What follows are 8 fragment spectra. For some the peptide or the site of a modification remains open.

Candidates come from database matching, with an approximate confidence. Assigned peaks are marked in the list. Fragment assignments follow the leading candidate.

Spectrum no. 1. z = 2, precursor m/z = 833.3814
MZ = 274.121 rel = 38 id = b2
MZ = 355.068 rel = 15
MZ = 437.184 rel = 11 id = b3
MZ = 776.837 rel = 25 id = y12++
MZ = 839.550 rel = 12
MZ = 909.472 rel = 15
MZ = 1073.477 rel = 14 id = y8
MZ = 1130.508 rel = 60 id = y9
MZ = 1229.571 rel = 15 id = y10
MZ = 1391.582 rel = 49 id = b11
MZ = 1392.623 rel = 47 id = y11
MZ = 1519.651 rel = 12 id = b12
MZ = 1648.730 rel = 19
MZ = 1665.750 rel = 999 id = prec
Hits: {"LC(cam)YVGYNIEQEQK + a sodium ion in place of a proton (+21.982 Da) (site open)": "90%"}

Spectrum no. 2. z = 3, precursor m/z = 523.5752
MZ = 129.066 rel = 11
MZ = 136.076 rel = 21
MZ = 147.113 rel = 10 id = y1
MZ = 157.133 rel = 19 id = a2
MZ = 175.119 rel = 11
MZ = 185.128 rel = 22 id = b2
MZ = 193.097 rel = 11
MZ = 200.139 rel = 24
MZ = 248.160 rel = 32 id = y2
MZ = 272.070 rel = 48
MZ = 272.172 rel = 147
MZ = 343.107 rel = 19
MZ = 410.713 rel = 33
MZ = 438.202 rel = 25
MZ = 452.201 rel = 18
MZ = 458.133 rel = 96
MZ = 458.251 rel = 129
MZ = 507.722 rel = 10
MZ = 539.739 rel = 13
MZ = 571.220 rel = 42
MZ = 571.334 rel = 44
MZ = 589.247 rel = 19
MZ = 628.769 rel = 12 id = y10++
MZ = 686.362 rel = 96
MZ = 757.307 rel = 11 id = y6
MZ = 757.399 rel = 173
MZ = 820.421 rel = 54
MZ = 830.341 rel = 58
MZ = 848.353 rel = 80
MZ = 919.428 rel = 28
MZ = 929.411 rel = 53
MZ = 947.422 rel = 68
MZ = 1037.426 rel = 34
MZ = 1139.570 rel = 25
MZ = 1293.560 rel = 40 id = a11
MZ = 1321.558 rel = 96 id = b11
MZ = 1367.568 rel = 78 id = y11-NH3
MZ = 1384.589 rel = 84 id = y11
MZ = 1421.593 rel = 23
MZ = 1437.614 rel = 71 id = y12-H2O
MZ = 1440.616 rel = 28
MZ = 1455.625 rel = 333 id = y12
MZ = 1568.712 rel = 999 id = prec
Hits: {"IAQLEEQLDNETK with a calcium ion in place of two protons (+37.947 Da); the site is not settled": "90%"}

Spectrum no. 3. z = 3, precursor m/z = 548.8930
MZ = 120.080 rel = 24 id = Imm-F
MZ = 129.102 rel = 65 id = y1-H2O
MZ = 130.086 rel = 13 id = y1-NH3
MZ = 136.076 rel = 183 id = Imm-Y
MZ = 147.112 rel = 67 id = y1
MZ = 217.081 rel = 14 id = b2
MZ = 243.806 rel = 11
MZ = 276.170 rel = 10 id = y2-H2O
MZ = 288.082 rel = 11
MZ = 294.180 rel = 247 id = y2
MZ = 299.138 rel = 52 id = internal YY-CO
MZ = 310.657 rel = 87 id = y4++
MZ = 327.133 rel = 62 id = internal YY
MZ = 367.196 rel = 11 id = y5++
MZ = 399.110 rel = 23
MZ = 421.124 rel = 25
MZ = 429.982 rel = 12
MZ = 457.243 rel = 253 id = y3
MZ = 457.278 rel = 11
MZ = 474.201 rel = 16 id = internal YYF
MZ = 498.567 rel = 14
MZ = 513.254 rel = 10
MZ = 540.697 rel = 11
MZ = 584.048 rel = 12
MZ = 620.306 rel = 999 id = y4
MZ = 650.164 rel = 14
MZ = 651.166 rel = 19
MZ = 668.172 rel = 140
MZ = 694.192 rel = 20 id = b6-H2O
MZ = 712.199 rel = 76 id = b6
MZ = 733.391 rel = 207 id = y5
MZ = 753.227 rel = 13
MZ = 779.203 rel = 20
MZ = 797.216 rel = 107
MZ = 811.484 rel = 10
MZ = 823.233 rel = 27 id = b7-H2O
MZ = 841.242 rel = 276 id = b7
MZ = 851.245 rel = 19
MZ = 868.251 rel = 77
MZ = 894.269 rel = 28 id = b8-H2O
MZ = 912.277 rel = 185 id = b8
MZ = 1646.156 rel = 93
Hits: {"DTDIVDEAIYYFK with an iron(III) ion in place of three protons (+52.911 Da) (unlocalised)": "90%"}

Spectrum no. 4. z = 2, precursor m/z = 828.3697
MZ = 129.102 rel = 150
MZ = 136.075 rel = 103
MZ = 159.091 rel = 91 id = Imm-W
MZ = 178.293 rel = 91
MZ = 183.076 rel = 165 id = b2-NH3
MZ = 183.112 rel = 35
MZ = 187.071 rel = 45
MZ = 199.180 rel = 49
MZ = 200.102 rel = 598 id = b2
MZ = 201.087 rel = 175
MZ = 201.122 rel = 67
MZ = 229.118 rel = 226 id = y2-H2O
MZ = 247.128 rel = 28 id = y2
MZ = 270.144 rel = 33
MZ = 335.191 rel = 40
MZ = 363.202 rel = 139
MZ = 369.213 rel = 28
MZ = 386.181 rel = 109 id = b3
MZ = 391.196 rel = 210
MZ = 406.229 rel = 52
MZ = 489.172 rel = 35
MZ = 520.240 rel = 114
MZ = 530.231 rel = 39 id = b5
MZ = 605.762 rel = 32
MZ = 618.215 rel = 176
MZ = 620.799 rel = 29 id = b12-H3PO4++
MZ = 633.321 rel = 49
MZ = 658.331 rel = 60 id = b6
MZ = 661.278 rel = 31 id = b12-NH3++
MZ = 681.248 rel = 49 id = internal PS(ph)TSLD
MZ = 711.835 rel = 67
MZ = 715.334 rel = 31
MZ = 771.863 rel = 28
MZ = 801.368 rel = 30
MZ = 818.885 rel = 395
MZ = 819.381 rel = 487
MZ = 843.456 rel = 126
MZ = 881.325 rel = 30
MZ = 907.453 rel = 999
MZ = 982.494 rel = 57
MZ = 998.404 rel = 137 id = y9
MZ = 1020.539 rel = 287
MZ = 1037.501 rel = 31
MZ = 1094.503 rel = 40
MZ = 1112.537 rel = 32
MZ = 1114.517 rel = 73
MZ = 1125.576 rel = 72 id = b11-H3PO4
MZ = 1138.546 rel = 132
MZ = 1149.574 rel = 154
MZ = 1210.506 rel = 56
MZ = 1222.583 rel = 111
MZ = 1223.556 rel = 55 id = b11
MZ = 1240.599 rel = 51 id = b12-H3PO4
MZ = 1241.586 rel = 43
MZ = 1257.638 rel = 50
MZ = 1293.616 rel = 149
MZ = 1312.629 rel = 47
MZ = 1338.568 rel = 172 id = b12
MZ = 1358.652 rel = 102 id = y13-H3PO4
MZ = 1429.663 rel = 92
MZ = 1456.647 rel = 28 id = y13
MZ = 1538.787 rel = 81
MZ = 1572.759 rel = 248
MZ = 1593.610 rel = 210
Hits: {"AQWGSKPS(ph)TSLDAEV": "35%", "AQWGSKPSTS(ph)LDAEV": "35%", "AQWGSKPST(ph)SLDAEV": "30%"}

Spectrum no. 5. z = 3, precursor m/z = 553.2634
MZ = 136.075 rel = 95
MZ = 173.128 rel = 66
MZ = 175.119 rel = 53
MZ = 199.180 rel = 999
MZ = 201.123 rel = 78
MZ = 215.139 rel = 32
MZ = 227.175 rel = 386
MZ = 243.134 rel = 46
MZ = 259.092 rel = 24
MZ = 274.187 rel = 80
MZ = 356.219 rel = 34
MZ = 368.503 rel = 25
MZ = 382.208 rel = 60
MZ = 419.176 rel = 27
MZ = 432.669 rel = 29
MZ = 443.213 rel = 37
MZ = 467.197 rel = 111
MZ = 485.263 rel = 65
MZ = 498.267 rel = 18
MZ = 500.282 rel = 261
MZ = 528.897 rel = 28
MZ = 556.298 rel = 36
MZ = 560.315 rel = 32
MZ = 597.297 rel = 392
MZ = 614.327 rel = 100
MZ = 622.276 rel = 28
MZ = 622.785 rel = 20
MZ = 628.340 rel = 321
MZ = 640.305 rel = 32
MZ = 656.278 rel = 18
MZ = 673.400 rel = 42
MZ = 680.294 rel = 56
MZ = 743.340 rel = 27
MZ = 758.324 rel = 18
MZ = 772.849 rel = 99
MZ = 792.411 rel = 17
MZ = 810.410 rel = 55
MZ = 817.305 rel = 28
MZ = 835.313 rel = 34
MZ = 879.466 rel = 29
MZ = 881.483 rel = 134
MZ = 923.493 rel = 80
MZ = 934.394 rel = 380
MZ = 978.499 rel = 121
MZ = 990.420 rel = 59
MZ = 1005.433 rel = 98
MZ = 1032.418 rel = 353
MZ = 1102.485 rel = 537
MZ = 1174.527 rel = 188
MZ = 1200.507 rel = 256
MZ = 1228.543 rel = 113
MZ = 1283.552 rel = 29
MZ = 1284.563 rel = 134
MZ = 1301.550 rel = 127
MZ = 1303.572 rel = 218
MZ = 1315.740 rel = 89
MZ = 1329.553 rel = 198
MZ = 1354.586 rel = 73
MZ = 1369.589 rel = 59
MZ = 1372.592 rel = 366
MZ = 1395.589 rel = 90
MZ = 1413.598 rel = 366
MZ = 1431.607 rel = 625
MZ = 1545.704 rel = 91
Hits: no confident match

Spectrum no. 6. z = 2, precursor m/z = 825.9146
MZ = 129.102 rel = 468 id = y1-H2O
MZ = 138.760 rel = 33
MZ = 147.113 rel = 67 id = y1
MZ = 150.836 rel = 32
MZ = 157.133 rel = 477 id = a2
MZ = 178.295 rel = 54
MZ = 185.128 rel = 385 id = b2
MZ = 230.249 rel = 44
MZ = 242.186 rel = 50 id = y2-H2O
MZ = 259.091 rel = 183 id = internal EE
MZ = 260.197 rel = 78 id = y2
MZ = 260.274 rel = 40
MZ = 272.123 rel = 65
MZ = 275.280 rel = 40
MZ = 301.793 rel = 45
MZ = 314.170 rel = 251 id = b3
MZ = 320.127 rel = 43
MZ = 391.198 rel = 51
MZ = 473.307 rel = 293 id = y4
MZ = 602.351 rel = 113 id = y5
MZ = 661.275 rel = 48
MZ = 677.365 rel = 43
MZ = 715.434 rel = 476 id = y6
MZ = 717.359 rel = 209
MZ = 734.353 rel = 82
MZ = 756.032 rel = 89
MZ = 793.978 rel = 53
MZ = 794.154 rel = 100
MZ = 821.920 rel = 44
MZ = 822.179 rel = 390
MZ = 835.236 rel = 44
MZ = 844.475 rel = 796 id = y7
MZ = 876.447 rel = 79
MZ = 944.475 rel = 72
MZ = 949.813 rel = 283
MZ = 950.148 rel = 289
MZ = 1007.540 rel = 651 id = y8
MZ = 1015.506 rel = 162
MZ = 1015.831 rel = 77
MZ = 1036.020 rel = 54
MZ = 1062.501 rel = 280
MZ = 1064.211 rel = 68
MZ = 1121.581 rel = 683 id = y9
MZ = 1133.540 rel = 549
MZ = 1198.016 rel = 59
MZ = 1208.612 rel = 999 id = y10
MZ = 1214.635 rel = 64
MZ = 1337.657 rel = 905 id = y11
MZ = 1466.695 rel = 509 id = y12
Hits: {"ALEESNYELEGK(fo)IK": "90%"}

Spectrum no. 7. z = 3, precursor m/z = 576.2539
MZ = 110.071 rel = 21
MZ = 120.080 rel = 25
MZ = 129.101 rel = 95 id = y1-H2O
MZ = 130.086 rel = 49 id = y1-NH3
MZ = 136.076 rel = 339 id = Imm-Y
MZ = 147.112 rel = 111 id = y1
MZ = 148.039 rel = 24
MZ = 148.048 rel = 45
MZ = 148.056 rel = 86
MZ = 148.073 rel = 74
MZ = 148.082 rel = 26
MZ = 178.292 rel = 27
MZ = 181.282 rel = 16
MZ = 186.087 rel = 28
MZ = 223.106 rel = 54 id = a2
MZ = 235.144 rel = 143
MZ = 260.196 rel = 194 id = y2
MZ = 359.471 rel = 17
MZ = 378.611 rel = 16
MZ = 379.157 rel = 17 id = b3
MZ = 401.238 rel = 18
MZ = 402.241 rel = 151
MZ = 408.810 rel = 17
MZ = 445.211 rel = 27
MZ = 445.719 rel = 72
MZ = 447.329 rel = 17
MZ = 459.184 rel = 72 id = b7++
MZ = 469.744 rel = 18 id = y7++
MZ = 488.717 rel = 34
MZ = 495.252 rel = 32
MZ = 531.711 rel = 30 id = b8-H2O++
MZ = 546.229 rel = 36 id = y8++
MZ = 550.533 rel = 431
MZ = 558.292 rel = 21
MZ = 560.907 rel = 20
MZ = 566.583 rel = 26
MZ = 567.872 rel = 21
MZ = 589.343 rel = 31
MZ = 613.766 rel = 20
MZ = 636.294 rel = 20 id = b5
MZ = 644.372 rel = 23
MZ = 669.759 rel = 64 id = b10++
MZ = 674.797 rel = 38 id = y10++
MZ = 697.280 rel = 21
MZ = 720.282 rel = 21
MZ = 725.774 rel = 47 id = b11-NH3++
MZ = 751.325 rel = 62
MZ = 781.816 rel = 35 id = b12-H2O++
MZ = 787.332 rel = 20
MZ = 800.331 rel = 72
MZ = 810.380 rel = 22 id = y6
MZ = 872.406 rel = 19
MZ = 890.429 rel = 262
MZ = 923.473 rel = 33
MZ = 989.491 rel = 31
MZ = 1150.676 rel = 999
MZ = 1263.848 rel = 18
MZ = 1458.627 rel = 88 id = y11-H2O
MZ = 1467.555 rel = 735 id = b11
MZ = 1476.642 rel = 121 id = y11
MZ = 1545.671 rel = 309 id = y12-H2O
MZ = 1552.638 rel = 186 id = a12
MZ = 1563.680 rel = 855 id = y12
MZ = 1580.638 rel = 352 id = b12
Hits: {"YSQKEDKYEEEIK with a calcium ion in place of two protons (+37.947 Da); the site is not settled": "90%"}

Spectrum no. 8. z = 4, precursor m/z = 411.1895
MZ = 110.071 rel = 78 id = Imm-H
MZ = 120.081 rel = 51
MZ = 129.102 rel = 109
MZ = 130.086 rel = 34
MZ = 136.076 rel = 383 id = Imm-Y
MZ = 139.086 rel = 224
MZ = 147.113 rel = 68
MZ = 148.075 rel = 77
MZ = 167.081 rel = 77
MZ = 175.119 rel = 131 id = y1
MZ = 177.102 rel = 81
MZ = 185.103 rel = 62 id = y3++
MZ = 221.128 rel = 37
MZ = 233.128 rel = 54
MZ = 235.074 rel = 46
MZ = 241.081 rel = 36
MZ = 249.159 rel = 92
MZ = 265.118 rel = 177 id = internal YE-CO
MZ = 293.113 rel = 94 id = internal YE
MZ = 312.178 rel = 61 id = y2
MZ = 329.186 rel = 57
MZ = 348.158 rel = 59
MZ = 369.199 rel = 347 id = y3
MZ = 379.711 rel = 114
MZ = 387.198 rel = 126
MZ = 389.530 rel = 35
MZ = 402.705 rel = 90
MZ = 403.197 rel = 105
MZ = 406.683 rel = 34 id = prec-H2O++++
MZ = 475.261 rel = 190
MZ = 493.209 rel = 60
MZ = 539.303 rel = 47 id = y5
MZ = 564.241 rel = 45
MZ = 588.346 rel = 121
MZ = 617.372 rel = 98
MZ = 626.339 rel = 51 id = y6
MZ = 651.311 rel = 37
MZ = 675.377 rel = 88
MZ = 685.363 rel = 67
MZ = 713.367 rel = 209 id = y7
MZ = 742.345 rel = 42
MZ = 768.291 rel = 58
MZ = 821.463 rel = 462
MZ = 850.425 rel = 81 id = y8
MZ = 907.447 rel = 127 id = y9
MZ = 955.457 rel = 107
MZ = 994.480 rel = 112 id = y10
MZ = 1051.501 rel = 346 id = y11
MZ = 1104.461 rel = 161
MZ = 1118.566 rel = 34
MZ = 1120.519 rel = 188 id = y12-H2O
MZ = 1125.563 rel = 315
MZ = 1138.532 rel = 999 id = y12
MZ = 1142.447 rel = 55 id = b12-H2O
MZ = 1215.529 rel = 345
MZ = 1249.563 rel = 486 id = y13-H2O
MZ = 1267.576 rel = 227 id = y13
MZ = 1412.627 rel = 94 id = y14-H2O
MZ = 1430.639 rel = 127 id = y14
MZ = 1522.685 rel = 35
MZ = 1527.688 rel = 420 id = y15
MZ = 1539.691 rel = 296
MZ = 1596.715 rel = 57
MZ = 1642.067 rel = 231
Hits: {"(cam)-GPYESGSGHSSGLGHR": "80%"}

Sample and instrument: This sample is of Mus musculus origin. Proteolysis: trypsin. Note that the instrument was Orbitrap Fusion Lumos. Charge deconvolution was applied to those fragments whose charge was readable.